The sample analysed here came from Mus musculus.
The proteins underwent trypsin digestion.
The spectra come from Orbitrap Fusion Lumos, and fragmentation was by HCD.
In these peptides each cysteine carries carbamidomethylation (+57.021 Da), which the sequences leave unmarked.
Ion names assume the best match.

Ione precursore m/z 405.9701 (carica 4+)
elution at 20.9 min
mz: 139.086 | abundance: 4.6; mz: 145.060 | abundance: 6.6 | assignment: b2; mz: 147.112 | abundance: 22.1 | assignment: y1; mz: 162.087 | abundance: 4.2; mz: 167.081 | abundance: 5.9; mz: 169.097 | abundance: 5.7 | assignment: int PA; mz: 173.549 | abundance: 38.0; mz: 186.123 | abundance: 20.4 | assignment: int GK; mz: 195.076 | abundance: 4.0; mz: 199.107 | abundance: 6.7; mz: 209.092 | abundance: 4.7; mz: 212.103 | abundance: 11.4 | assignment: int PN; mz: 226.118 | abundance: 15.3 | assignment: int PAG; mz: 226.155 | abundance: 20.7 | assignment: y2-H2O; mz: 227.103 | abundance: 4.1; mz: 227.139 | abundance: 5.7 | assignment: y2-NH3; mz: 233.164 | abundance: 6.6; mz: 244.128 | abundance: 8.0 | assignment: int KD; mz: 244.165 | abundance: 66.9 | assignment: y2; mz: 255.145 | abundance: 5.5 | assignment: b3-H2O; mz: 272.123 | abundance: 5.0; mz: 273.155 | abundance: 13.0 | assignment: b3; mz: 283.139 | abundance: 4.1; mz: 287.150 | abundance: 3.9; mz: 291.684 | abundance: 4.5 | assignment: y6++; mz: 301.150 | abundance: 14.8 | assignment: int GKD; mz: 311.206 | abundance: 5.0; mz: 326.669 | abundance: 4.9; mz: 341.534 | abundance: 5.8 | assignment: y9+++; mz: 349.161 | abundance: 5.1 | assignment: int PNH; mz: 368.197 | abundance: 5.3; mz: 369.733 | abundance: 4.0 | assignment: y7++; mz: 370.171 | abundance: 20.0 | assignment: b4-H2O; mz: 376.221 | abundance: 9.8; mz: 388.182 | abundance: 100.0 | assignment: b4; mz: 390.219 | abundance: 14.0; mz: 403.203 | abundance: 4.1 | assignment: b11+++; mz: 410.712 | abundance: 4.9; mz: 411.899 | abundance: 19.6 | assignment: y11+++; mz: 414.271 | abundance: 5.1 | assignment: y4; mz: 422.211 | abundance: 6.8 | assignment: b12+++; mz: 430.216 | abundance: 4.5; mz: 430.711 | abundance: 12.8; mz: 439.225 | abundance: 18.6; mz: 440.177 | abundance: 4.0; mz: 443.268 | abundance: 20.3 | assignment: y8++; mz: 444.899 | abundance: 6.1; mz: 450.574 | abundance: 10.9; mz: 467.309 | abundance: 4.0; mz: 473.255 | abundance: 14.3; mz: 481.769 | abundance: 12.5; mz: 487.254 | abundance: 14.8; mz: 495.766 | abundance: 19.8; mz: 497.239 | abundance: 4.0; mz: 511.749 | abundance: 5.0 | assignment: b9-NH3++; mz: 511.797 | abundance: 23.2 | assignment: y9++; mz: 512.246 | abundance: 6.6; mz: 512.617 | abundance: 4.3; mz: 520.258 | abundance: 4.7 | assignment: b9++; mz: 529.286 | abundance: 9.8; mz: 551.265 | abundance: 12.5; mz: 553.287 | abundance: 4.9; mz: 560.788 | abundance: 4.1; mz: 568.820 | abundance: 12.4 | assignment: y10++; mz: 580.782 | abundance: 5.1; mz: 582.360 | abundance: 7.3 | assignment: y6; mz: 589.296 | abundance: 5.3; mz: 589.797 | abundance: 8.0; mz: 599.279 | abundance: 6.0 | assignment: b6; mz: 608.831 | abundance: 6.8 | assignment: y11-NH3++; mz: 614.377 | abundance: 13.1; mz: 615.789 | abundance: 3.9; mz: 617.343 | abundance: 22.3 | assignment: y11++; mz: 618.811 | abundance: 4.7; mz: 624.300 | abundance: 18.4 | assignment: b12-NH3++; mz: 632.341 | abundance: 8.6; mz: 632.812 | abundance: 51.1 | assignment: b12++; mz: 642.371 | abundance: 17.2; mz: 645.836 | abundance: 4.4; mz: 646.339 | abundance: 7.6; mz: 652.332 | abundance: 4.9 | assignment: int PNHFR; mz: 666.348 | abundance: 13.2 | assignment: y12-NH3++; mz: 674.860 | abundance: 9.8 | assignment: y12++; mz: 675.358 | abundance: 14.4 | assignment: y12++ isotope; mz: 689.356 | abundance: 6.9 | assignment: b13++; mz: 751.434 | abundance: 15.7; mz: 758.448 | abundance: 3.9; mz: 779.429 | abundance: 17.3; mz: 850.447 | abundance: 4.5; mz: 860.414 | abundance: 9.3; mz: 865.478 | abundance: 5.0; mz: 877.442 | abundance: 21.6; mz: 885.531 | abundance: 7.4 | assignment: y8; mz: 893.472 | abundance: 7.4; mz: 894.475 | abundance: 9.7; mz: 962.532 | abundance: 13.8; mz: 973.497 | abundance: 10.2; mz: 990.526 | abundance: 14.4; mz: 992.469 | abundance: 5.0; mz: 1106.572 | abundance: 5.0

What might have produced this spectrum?
SGKDPNHFRPAGLPK
Confidence: 0.99

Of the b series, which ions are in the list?
b2, b3, b4, b6, b9, b11, b12 and b13.

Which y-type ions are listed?
y1, y2, y4, y6, y7, y8, y9, y10, y11 and y12.

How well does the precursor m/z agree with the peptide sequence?
Calculation gives m/z 405.9706, hence an error of -1.2 ppm.

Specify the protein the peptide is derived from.
Serum amyloid A-3 protein (Saa3, P04918), residues 106 to 120.